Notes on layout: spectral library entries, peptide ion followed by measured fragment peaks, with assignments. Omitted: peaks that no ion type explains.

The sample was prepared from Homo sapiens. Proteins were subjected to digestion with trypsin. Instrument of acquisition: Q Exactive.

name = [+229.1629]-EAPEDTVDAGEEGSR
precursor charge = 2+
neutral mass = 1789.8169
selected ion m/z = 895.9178
Ion m/z  intensity [%]  assignment
705.3141  100  y7
359.2121  69  b1
230.1699  45  tag ion
430.2499  38  b2
175.1186  36  y1
331.2175  34  a1
771.3724  29  b5
1020.4570  29  y10
448.2151  23  y4
319.1724  20  y3
1086.5131  18  b8
1432.6174  18  y14
158.0923  15  y1-NH3
187.0709  14  int. DA
1361.5759  13  y13
402.2538  12  a2
634.2755  11  y6
872.4124  10  b6
342.1302  10  int. PED
656.3439  10  b4
112.0865  9  imm. R-NH3
854.4128  9  b6-H2O
How sure: 0.99

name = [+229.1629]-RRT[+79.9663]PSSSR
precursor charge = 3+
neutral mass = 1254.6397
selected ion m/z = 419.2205
Ion m/z  intensity [%]  assignment
533.2662  100  y5
386.5597  76  precursor-H3PO4+++
175.1183  37  y1
112.0863  35  imm. R-NH3
313.2076  30  b3-H3PO4++
436.2136  23  y4
158.0919  20  y1-NH3
515.2563  17  y5-H2O
349.1823  16  y3
262.1500  12  y2
193.6385  11  b1++
386.2711  10  b1
245.1225  8  y2-NH3
How sure: 0.99

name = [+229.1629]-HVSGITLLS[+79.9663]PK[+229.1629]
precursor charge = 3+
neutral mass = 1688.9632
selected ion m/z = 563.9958
Ion m/z  intensity [%]  assignment
230.1698  100  tag ion
473.3278  82  y2
610.3500  79  b4
376.2751  71  y1
367.2285  59  b1
403.7390  41  b6-H2O++
305.6785  32  b4++
466.2968  32  b2
806.4707  32  b6-H2O
723.4337  31  b5
542.3493  27  y3-H3PO4
553.3286  26  b3
655.4331  25  y4-H3PO4
695.4390  21  a5
187.1438  18  int. IT-CO
824.4802  16  b6
237.1676  14  y2++
296.6735  13  b4-H2O++
277.1682  12  b3++
592.3394  11  b4-H2O
339.2344  10  a1
110.0712  8  imm. H
412.7445  8  b6++
328.2204  7  y4-H3PO4++
215.1385  6  int. IT
362.2207  6  b5++
197.1280  5  int. IT-H2O
438.3014  5  a2
271.6779  5  y3-H3PO4++
869.5666  4  y6-H3PO4
582.3535  4  a4
268.1628  4  b3-H2O++
How sure: 0.99